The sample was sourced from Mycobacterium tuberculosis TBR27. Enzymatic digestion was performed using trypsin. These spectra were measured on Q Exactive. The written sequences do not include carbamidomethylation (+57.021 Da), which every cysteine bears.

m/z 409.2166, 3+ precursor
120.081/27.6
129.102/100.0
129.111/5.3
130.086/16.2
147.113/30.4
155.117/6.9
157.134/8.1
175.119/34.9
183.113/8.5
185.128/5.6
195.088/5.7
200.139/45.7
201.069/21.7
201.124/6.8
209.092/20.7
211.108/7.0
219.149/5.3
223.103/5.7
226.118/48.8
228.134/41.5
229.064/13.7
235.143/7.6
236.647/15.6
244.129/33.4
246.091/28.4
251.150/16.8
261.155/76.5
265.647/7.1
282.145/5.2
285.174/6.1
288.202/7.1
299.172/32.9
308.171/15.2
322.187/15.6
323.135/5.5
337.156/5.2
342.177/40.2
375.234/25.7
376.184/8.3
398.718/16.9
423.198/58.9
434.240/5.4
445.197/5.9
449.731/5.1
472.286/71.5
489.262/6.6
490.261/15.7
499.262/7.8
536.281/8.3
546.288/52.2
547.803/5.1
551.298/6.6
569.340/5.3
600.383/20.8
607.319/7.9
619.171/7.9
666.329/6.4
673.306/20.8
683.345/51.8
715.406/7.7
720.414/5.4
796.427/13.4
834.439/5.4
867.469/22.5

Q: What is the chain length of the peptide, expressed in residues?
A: 11 residues in total.

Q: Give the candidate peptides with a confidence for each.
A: {"MNLAIHGIDNK": "99%"}

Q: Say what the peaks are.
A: 129.102 y1-H2O+; 130.086 y1-NH3+; 147.113 y1+; 229.064 b2-NH3+; 244.129 y2-NH3+; 246.091 b2+; 261.155 y2+; 299.172 internal-NLA; 308.171 internal-IHG; 322.187 internal-AIH; 342.177 y6++; 376.184 y3+; 398.718 y7++; 423.198 internal-HGID; 434.240 y8++; 489.262 y4+; 546.288 y5+; 547.803 y10++; 666.329 y6-NH3+; 683.345 y6+; 796.427 y7+; 867.469 y8+

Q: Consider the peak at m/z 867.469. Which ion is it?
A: The signal at m/z 867.469 is annotated y8+: the last 8 residues (AIHGIDNK), charge 1+.